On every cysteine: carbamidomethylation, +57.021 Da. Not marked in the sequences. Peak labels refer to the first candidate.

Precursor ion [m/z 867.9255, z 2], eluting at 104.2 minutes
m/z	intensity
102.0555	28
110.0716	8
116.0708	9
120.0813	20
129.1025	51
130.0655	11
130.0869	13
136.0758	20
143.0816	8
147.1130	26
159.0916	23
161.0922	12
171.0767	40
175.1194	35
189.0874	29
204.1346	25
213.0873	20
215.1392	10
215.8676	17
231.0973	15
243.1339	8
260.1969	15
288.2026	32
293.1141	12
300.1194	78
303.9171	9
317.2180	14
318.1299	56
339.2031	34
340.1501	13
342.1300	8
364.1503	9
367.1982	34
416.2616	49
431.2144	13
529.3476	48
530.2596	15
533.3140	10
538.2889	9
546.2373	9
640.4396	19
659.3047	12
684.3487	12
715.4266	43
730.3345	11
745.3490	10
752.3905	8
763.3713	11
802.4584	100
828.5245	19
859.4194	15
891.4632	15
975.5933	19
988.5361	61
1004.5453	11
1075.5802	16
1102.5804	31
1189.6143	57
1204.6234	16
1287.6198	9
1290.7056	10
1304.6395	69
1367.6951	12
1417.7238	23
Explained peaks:
175.1194  y1 +R
288.2026  y2 +L
416.2616  y3 +Q
529.3476  y4 +L
715.4266  y5 +W
802.4584  y6 +S
988.5361  y7 +W
1102.5804  y8 +N
1189.6143  y9 +S
1304.6395  y10 +D
1417.7238  y11 +L
189.0874  b2 +ST
318.1299  b3 +E
431.2144  b4 +L
546.2373  b5 +D
1287.6198  y10-17
171.0767  b2-18
300.1194  b3-18
161.0922  a2
859.4194  p-17(2+)
213.0873  internal-TE-18
215.1392  internal-EL-28
231.0973  internal-TE
243.1339  internal-EL
102.0555  imm. E
159.0916  imm. W
Candidates:
  STELDSNWSWLQLR - confident, 99%
Modifications: none
Precursor mass error: -0.5 ppm
Cleavages seen: 12 of 13
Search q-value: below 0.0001
Source protein: ADP-ribosylation factor GTPase-activating protein 2 (Arfgap2, Q99K28)
Species: Mus musculus
Neutral mass: 1733.836 Da
Order not fixed by the main ion series: S1-T2

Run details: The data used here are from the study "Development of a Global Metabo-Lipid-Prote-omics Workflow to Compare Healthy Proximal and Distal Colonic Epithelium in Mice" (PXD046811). Species: Mus musculus. Experimental condition: genotype: wild type; health: healthy. enzyme=trypsin. MS2 spectra: HCD, acquired on Q Exactive HF-X.